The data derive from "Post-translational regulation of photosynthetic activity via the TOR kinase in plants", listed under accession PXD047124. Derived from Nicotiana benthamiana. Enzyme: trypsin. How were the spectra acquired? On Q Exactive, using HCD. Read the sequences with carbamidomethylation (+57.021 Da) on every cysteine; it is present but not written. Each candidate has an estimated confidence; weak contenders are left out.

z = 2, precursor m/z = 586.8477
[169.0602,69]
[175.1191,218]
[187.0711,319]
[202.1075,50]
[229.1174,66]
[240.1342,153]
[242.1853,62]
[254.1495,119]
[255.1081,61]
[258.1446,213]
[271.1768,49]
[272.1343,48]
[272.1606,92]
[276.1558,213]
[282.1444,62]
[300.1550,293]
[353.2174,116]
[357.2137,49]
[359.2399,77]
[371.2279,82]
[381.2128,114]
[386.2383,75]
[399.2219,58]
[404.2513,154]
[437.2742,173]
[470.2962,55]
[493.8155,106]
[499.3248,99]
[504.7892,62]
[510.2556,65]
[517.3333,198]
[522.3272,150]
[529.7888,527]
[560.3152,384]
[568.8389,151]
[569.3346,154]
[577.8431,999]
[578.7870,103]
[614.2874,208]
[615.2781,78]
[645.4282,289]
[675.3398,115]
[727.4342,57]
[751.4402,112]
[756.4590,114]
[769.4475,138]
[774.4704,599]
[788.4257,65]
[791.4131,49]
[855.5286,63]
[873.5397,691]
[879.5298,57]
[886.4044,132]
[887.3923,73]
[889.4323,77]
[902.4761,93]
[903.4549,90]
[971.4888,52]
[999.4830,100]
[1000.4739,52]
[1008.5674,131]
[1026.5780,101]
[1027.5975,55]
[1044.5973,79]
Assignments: 276.1558 (y2 +EK); 404.2513 (y3 +K); 517.3333 (y4 +I); 645.4282 (y5 +K); 774.4704 (y6 +E); 873.5397 (y7 +V); 437.2742 (y7++); 493.8155 (y8++ +I); 522.3272 (y9++ +G); 187.0711 (b2 +EG); 300.1550 (b3 +I); 399.2219 (b4 +V); 769.4475 (b7 +EKI); 1026.5780 (b9 +KE); 258.1446 (y2-H2O); 386.2383 (y3-H2O); 499.3248 (y4-H2O); 756.4590 (y6-H2O); 855.5286 (y7-H2O); 169.0602 (b2-H2O); 282.1444 (b3-H2O); 381.2128 (b4-H2O); 510.2556 (b5-H2O); 751.4402 (b7-H2O); 879.5298 (b8-H2O); 1008.5674 (b9-H2O); 504.7892 (b9-H2O++); 272.1606 (a3); 371.2279 (a4); 577.8431 (precursor-H2O++); 229.1174 (internal VE); 242.1853 (internal KI); 357.2137 (internal VEK); 470.2962 (internal IVEK)
Peptide call: EGIVEKIKEK
Assignment confidence: 0.99
Other contenders: n/a
Modifications: none
Formula: C52H93N13O17
Error: -0.3 ppm
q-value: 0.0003
Measured neutral mass: 1171.681 Da